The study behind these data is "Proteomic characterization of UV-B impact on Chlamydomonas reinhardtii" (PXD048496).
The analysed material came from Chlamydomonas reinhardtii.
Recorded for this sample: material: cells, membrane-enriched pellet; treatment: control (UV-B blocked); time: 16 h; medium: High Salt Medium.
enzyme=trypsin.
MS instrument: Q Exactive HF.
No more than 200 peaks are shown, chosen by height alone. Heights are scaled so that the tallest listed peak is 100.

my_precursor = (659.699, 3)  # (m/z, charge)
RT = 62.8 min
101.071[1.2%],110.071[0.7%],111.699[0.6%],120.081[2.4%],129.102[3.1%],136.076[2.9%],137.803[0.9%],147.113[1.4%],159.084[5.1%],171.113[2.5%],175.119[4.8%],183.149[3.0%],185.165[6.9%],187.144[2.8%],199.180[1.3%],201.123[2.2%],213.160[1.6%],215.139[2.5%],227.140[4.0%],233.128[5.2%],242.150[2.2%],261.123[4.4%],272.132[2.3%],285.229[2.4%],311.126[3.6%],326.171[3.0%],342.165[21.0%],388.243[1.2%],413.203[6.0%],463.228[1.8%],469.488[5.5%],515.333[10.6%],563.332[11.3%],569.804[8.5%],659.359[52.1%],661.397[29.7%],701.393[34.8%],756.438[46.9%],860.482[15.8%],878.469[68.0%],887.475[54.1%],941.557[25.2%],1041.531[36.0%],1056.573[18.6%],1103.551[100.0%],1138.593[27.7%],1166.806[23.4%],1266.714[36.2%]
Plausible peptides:
  [+27.9949]-VVDALGQPIDGKGPLTNVR: 40%
Fragment annotation: 756.438 (y7) | 1266.714 (y12) | 941.557 (y9) | 342.165 (b3) | 1056.573 (y10) | 413.203 (b4) | 175.119 (y1) | 227.140 (b2) | 326.171 (PID internal) | 242.150 (ALG internal) | 101.071 (immonium Q)